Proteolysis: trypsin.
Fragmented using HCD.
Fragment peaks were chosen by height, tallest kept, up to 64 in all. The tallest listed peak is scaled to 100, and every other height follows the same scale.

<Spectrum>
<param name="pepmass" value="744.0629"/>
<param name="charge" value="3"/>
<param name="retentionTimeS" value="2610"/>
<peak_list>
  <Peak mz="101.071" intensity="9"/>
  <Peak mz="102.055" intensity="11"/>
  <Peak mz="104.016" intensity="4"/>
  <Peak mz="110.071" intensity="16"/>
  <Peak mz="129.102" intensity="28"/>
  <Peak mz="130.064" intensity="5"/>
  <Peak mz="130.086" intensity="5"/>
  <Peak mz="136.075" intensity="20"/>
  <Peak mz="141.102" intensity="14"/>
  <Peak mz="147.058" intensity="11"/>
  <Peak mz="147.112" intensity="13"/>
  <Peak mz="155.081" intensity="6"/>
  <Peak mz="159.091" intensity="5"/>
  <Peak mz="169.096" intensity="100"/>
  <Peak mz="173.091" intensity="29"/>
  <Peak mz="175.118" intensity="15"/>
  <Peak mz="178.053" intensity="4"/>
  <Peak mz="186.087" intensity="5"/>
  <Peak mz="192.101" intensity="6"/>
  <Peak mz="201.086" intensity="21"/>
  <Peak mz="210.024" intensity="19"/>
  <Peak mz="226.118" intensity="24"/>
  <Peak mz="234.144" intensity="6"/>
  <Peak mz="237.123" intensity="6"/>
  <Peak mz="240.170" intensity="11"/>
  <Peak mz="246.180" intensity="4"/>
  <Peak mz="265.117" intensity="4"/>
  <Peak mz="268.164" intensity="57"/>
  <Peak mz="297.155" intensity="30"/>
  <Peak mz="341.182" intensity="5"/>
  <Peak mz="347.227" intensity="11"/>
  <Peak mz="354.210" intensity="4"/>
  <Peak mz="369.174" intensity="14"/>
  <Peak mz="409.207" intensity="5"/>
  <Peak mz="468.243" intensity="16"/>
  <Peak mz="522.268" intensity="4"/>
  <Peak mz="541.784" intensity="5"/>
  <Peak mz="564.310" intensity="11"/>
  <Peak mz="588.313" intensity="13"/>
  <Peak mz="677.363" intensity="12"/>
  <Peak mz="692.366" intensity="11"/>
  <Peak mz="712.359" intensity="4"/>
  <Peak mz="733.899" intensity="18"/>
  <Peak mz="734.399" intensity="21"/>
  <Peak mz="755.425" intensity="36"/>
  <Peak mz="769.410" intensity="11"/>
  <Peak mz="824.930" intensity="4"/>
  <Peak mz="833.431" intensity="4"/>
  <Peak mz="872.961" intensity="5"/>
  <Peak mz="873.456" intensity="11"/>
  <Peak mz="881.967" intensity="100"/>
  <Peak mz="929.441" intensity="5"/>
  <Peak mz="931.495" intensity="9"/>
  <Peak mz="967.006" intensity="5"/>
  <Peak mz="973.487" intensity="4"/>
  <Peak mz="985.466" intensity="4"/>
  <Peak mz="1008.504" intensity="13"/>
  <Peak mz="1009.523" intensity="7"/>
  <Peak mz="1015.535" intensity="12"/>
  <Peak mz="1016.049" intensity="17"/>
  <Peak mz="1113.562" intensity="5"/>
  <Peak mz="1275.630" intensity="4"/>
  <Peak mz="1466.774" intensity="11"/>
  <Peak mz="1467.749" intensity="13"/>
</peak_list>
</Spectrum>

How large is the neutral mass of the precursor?
Taking the proton mass 1.00728 off the m/z and then multiplying by 3 gives 2229.167 Da.

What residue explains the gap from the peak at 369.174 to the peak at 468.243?
The gap equals 99.069 and corresponds to valine (V), which has a residue mass of 99.068.

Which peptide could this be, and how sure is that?
AEPAVPQAPQKTQEPPVDLSK
How sure: very strong

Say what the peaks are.
147.112 is y1, 234.144 is y2, 347.227 is y3, 755.425 is y7, 1113.562 is y10, 1466.774 is y13, 733.899 is y13^2+, 769.410 is y14^2+, 833.431 is y15^2+, 881.967 is y16^2+, 931.495 is y17^2+, 967.006 is y18^2+, 1015.535 is y19^2+, 677.363 is y19^3+, 201.086 is b2, 369.174 is b4, 468.243 is b5, 129.102 is y1-H2O, 130.086 is y1-NH3, 824.930 is y15-NH3^2+, 872.961 is y16-H2O^2+, 873.456 is y16-NH3^2+, 173.091 is a2, 341.182 is a4, 268.164 is PAV internal, 297.155 is PQA internal, 354.210 is PQK internal, 409.207 is PPVD internal, 564.310 is PAVPQA internal, 712.359 is PQKTQE internal, 101.071 is Q immonium, 102.055 is E immonium, 734.399 is y13^2+ isotope